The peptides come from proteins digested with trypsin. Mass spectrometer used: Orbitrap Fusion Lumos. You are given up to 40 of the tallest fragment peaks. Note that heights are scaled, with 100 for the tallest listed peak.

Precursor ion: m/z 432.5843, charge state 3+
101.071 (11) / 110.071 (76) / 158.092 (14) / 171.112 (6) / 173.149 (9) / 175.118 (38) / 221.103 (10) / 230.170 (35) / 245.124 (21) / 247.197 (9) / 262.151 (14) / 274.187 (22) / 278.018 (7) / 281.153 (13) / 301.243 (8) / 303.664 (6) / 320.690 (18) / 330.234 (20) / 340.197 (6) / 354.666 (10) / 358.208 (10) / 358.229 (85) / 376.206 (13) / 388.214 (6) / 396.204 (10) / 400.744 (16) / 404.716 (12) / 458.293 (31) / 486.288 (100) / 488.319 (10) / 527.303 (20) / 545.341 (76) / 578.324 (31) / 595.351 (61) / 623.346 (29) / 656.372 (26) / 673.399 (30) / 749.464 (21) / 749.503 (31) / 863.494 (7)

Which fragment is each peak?
175.118,y1
262.151,y2
488.319,y4
545.341,y5
673.399,y6
358.229,b1
486.288,b2
623.346,b3
376.206,b4++
404.716,b5++
158.092,y1-NH3
245.124,y2-NH3
358.208,y3-NH3
656.372,y6-NH3
303.664,b3-NH3++
396.204,b5-NH3++
330.234,a1
458.293,a2
595.351,a3
171.112,int. GI
101.071,immonium Q
110.071,immonium H
230.170,tag ion

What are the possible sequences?
[+229.1629]-QQHQGILSR (prob. 99%)

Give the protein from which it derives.
Nuclear pore complex protein Nup153 (NUP153, A0A8I3S9D7), residues 34 to 42 (shared; other genes: 2).

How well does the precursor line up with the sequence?
That is an error of +0.2 ppm, since the calculated m/z is 432.5842.

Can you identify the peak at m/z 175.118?
The peak at m/z 175.118 is y1: the last residue (R), charge 1+.